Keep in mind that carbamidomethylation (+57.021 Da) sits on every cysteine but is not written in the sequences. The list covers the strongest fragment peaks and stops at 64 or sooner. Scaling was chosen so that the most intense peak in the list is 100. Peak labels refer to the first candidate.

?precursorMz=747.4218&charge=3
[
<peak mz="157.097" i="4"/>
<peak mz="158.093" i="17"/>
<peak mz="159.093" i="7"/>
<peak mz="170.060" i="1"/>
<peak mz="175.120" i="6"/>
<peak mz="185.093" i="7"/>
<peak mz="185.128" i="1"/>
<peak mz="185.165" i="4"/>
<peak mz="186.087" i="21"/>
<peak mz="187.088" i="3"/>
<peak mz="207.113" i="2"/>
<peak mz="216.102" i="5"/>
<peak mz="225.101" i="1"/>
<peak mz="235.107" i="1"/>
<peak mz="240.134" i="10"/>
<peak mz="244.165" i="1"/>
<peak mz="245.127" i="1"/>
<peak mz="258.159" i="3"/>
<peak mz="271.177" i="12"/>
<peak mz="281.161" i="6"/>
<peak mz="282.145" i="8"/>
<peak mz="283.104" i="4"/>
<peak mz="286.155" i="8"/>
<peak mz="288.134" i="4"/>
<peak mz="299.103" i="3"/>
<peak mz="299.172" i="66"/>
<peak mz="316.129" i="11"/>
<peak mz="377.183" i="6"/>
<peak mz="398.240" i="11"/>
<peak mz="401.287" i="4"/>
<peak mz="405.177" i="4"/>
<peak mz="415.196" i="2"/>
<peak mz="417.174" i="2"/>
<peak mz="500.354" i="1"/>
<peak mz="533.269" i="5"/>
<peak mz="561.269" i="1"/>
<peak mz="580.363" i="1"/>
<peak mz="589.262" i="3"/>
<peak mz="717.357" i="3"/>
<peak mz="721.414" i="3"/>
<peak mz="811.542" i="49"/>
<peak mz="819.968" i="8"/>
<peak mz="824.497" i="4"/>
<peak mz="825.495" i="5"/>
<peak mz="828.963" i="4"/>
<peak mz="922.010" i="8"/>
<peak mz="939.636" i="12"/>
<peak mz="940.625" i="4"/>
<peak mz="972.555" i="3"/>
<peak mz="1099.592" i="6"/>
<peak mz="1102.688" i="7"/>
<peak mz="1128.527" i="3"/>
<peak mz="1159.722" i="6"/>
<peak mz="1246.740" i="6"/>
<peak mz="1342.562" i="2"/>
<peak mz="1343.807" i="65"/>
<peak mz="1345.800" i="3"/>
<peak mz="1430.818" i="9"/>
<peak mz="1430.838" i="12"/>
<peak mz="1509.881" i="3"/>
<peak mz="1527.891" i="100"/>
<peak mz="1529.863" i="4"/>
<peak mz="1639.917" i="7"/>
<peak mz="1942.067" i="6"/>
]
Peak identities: y1 +R at 175.120, y3 +LL at 401.287, y4 +V at 500.354, y7 +PTL at 811.542, y8 +K at 939.636, y10 +GY at 1159.722, y10^2 at 580.363, y12 +PS at 1343.807, y13 +S at 1430.838, y14 +P at 1527.891, y15^2 +E at 828.963, y16^2 +W at 922.010, y17 +V at 1942.067, b2 +NA at 186.087, b3 +L at 299.172, b4 +V at 398.240, y14-H2O at 1509.881, y15-NH3 at 1639.917, y15-H2O^2 at 819.968, b3-H2O at 281.161, b3-NH3 at 282.145, a2 at 158.093, a3 at 271.177, PS-CO internal at 157.097, PS internal at 185.093, AL internal at 185.128, VW-CO internal at 258.159, VW internal at 286.155, WE-CO internal at 288.134, WE internal at 316.129, PSGY internal at 405.177, VWE internal at 415.196, PSGYK internal at 533.269, PSPSGY internal at 589.262, Imm-W at 159.093
Top hit: NALVWEPSPSGYKPTLVLLR, 0.99
Modified residues: none
Explained intensity: 82%
Bonds covered: 13 of 19
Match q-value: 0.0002
Protein's organism: Verticillium dahliae
Measured neutral mass: 2239.244 Da

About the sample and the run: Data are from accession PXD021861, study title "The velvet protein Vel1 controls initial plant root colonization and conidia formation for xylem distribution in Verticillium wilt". This one is from Verticillium dahliae JR2. Experimental condition: strain: JR2; material: mycelium; medium: potato dextrose medium; time: 72 h growth; extract: GFP-Trap affinity pull-down. Proteolysis was carried out with trypsin. The mass spectrometer was Q Exactive HF. Note that fragments of known charge are reported as if singly charged.